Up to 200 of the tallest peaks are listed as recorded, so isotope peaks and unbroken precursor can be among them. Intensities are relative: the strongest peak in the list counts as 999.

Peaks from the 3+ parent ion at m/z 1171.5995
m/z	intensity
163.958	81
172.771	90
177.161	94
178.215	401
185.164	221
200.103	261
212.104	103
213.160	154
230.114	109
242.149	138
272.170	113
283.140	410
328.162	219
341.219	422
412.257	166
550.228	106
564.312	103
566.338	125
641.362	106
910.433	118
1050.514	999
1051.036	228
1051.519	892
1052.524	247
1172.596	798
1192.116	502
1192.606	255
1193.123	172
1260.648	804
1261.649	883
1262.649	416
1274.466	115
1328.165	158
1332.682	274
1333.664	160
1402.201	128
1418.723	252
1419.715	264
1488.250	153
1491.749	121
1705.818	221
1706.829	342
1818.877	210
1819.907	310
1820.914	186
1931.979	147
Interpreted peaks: 1050.514 is y(9), 1051.519 is y(9) M+1, 1261.649 is y(11) M+1, 1260.648 is y(11), 341.219 is b(3), 1262.649 is y(11) M+2, 283.140 is ANP internal, 1706.829 is y(16) M+1, 1419.715 is y(13) M+1, 1418.723 is y(13), 1052.524 is y(9) M+2, 185.164 is a(2), 1705.818 is y(16), 328.162 is QAQ internal, 412.257 is b(4), 213.160 is b(2), 1931.979 is y(18), 272.170 is y(2), 230.114 is ASA internal, 641.362 is b(6), 212.104 is ASA-H2O internal, 564.312 is PANPAI internal
ID: VIQAQTAFSANPANPAILSEASAPIPHD(-18.01)GNLYPR
Probability correct: 35%
Neutral mass: 3511.777 Da

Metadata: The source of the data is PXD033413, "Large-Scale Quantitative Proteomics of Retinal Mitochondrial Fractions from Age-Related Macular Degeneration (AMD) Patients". The origin of the sample is Homo sapiens. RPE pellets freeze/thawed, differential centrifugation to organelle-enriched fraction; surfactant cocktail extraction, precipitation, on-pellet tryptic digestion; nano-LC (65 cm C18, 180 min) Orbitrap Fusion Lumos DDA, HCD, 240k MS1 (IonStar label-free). Sample details: material: retinal pigment epithelium, organelle-enriched fraction; clinical group: early AMD (Minnesota Grading System stage 2). Proteolysis: trypsin. Acquisition was done on Orbitrap Fusion Lumos.